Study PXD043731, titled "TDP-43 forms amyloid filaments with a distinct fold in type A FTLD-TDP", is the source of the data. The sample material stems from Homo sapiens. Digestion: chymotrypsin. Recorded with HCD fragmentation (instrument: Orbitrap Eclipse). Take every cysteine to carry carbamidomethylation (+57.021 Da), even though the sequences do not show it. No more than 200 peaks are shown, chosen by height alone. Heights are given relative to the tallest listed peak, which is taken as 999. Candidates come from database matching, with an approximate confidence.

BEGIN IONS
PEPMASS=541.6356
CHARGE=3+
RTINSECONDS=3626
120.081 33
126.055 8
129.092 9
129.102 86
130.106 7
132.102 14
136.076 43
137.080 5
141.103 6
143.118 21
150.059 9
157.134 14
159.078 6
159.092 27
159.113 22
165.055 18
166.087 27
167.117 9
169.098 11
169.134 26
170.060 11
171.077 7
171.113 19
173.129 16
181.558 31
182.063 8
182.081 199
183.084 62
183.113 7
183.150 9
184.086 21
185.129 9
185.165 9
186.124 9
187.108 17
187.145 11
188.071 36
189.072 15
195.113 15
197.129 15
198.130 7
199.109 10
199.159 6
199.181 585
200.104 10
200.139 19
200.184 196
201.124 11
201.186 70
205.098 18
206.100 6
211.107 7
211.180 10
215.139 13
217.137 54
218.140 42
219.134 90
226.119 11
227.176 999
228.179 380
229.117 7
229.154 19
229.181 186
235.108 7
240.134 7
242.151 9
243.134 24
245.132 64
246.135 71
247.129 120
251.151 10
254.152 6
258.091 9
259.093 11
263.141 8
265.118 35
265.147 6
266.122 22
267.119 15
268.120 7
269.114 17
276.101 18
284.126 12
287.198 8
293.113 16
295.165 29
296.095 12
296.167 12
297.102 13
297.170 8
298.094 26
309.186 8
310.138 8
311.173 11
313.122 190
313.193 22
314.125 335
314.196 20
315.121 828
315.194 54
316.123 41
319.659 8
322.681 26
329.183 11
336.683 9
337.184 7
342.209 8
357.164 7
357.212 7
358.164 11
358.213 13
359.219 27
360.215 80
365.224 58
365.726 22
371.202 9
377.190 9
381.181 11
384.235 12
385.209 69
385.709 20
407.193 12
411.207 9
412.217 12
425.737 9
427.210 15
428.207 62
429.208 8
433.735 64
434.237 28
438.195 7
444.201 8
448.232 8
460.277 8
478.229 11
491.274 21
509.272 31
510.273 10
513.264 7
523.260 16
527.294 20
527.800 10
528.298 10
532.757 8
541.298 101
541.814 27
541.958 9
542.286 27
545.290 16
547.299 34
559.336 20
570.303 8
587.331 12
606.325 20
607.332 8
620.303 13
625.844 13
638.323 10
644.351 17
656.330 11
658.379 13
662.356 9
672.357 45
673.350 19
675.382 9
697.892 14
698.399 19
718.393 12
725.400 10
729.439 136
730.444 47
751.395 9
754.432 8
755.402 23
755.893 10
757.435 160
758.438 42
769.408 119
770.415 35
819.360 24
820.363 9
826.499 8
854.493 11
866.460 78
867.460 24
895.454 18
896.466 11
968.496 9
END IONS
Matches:
1. AVGRYPIPPPDAKEL (confidence 90%)
Mods: none; Formula: C75H119N19O21; Mass error: +1.3 ppm; Share of listed intensity explained: 15%; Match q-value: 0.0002; Measured neutral mass: 1621.885 Da; Order not fixed by the main ion series: A1-V2, G3-R4, P10-D11, A12-E14
Fragment ions: 757.435 b7 | 729.439 a7 | 769.408 y7 | 866.460 y8 | 385.209 y7++ | 433.735 y8++ | 730.444 a7 M+1 | 672.357 y6 | 136.076 immonium Y | 758.438 b7 M+1 | 770.415 y7 M+1 | 547.299 b5 | 434.237 y8++ M+1 | 322.681 b6++ | 243.134 y2-H2O | 867.460 y8 M+1 | 143.118 a2 | 385.709 y7++ M+1 | 171.113 b2 | 200.139 a3 | 644.351 b6 | 132.102 y1 | 384.235 b4 | 854.493 b8 | 336.683 y6++ | 751.395 y7-H2O | 460.277 y4 | 337.184 y6++ M+1 | 265.147 b5-H2O++ | 137.080 immonium Y M+1